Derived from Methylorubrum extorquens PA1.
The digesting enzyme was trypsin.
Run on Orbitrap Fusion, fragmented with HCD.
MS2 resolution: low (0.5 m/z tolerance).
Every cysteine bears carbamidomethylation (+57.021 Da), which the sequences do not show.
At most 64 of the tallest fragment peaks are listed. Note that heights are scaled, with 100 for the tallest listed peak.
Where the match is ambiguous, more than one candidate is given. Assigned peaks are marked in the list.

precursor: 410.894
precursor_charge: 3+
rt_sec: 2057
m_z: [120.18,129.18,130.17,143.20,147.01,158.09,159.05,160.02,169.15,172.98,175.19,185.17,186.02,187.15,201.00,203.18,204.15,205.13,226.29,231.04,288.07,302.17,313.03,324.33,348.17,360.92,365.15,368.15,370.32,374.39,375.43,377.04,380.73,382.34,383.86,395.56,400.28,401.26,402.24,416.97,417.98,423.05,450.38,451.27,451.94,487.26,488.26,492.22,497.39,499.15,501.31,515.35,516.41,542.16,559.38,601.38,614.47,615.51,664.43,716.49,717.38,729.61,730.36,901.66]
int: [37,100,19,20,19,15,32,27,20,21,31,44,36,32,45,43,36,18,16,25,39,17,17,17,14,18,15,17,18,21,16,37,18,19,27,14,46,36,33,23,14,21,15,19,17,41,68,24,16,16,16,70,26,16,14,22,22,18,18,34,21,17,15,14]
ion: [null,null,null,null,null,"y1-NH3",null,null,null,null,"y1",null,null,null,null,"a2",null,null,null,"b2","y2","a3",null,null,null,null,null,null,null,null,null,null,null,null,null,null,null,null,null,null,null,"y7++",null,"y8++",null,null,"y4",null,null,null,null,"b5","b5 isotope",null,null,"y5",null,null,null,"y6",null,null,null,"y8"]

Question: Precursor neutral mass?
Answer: Using (m/z − 1.00728) × 3, the mass is 1229.660 Da.

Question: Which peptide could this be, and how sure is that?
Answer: TEVGKDLAEIR (firm, 99%)

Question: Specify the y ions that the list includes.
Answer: y1, y2, y4, y5, y6, y7 and y8.

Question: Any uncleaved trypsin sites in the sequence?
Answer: 1 missed, following K5.

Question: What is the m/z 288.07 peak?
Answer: It is y2 at m/z 288.07: the last 2 residues (IR), charge 1+.

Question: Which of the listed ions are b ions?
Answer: b2 and b5.